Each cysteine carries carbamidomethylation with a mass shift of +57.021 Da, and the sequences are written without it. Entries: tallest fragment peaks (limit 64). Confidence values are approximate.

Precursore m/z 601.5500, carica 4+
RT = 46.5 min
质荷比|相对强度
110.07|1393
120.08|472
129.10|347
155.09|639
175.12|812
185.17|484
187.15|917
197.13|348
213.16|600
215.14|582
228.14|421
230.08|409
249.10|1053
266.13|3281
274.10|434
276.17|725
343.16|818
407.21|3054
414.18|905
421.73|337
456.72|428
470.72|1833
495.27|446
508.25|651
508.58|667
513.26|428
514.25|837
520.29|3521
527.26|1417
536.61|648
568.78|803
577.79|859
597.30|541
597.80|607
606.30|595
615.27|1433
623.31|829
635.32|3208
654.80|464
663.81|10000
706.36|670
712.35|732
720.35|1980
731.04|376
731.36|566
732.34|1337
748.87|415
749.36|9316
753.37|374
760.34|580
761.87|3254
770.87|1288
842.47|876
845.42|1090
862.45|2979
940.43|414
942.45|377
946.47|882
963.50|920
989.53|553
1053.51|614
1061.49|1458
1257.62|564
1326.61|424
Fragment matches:
| m/z | ion |
|---|---|
| 175.12 | y1 |
| 276.17 | y2 |
| 407.21 | y3 |
| 520.29 | y4 |
| 635.32 | y5 |
| 749.36 | y6 |
| 862.45 | y7 |
| 963.50 | y8 |
| 266.13 | b2 |
| 615.27 | b5 |
| 414.18 | b7^2 |
| 940.43 | b8 |
| 470.72 | b8^2 |
| 1053.51 | b9 |
| 527.26 | b9^2 |
| 577.79 | b10^2 |
| 606.30 | b11^2 |
| 1326.61 | b12 |
| 663.81 | b12^2 |
| 720.35 | b13^2 |
| 770.87 | b14^2 |
| 514.25 | b14^3 |
| 732.34 | y6-NH3 |
| 845.42 | y7-NH3 |
| 946.47 | y8-NH3 |
| 249.10 | b2-NH3 |
| 568.78 | b10-H2O^2 |
| 597.30 | b11-H2O^2 |
| 654.80 | b12-H2O^2 |
| 761.87 | b14-H2O^2 |
| 187.15 | int. LT-CO |
| 197.13 | int. LT-H2O |
| 215.14 | int. LT |
| 228.14 | int. LN |
| 230.08 | int. ND |
| 274.10 | int. TGD |
| 343.16 | int. LND |
| 110.07 | imm(H) |
| 597.80 | b11-H2O^2+i |
Likeliest peptide: HQPDHPDLLTGDLTLNDIMTR selected as M+1 (high, 90%)
Molecular formula: C102H164N30O35S | Explained intensity: 82% | Protein's organism: Homo sapiens | Precursor neutral mass: 2402.171 Da (M+1 peak) | Residues the ladder does not order: H1-Q2, P3-H5, P6-D7

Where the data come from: Sample species: Homo sapiens. Protease for the digest: trypsin. Fragmentation was done with HCD.